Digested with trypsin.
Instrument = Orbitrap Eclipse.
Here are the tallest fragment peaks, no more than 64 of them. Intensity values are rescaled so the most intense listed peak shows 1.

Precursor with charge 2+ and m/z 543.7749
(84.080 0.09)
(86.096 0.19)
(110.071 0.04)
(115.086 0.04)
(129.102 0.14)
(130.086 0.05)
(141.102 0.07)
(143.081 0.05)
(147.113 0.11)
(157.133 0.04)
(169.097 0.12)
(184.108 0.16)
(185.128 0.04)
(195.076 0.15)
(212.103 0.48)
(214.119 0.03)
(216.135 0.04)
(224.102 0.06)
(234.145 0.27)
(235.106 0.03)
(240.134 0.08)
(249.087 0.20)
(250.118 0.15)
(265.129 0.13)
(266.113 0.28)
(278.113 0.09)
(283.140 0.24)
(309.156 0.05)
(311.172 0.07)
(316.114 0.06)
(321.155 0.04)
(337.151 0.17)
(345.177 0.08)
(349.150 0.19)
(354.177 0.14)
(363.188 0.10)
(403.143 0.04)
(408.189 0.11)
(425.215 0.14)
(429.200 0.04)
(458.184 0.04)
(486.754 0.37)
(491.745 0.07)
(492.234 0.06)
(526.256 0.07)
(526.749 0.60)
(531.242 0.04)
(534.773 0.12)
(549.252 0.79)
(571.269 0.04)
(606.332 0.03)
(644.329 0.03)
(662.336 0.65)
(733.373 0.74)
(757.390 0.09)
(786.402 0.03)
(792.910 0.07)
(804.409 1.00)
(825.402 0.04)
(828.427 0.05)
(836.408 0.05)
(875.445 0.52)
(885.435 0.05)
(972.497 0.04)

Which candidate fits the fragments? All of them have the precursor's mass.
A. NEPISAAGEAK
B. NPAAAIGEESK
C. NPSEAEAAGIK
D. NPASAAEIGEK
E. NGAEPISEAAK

B - NPAAAIGEESK. The number of matched b and y ions is 3 for A, 15 for B, 5 for C, 7 for D and 3 for E.

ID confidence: firm
Assignments:
imm. K-NH3 84.080
imm. L/I 86.096
int. AA-CO 115.086
y1-H2O 129.102
y1-NH3 130.086
int. PA-CO 141.102
int. AA 143.081
y1 147.113
int. AI-CO 157.133
int. PA 169.097
a2 184.108
int. AI 185.128
b2-NH3 195.076
b2 212.103
int. AAA 214.119
y2-H2O 216.135
y2 234.145
int. PAA 240.134
b3-H2O 265.129
b3-NH3 266.113
b3 283.140
int. PAAA 311.172
int. GEE 316.114
b4-NH3 337.151
y3-H2O 345.177
b4 354.177
y3 363.188
int. GEES 403.143
b5-NH3 408.189
b5 425.215
int. IGEE 429.200
y10++ 486.754
y4 492.234
y5-H2O 531.242
p-H2O++ 534.773
y5 549.252
y6-H2O 644.329
y6 662.336
y7 733.373
y8-H2O 786.402
y8 804.409
y9 875.445
y10 972.497